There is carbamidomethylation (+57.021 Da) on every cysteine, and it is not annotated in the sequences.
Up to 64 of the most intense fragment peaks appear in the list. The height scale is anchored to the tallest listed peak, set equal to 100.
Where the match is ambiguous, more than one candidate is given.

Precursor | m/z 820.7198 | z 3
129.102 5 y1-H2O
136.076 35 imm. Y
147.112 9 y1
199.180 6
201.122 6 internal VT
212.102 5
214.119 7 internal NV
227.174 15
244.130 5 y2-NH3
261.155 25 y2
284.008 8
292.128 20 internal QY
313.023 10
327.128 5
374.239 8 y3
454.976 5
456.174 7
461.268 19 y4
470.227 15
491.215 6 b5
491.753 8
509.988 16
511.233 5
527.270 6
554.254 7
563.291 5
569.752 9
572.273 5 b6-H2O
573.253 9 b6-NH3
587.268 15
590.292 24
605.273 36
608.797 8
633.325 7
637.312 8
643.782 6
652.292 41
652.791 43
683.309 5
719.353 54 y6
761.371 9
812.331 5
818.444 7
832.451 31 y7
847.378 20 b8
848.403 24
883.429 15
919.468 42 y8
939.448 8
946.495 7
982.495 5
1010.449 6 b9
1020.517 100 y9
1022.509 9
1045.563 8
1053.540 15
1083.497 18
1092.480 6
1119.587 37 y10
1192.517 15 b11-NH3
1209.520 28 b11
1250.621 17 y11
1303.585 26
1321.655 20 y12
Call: TSTSNVEQYQAMVTSLEESLNK selected as M+1
Conf.: 80%
Next best: TSTSNVEQYQ[Deamidated]AMVTSLEESLNK (confidence 10%)
A deamidated peptide is hard to tell from a heavier isotope of the unmodified one.
Protein match: Nucleoprotein TPR (TPR, P12270); Residues: 957-978; Neutral mass: 2459.138 Da (M+1 peak)

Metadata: Organism(s): Homo sapiens. Proteins were subjected to digestion with trypsin. The spectra were recorded with HCD fragmentation.